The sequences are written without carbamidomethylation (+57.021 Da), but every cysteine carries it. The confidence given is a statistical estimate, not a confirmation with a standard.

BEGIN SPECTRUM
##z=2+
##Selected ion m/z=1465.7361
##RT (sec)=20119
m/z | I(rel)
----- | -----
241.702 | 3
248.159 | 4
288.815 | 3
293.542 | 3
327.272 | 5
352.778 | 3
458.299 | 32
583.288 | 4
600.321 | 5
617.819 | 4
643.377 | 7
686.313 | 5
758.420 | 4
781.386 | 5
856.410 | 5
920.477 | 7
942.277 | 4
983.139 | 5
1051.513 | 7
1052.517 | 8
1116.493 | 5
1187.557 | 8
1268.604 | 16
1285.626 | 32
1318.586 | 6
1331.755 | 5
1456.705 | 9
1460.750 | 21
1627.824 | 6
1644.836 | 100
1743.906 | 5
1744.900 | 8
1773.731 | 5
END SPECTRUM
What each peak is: 248.159: y2 +TK; 458.299: y4 +PI; 643.377: y6 +GQ; 920.477: y8 +YN; 1051.513: y9 +M; 1460.750: y13; 1644.836: y15 +PS; 1743.906: y16 +V; 600.321: b6; 1285.626: b13; 1627.824: y15-NH3; 583.288: b6-NH3; 1268.604: b13-NH3; 1456.705: prec-NH3++; 1052.517: y9 isotope; 1744.900: y16 isotope
Interpretation: MGQLGLGNQTDAVPSPAQIMYNGQPITK picked at isotope +1
Confidence: 0.85
Theoretical neutral mass: 2928.4474 Da | Bond coverage: 9 of 27 | Source protein: Protein RCC2 (RCC2, Q9P258) | Location: 231-258 | Species: Homo sapiens | Neutral mass: 2929.458 Da (M+1 peak) | Residues the ladder does not order: M1-L6, G7-A12, P14-S15, P16-I19, Y21-N22, G23-Q24, P25-I26, T27-K28

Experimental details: Species: Homo sapiens. Recorded for this sample: material: cell lysate tryptic digest; method: 1D RP UHPLC-MS/MS, 600 min gradient. The proteins were cleaved with trypsin. The peptide ions were fragmented by HCD.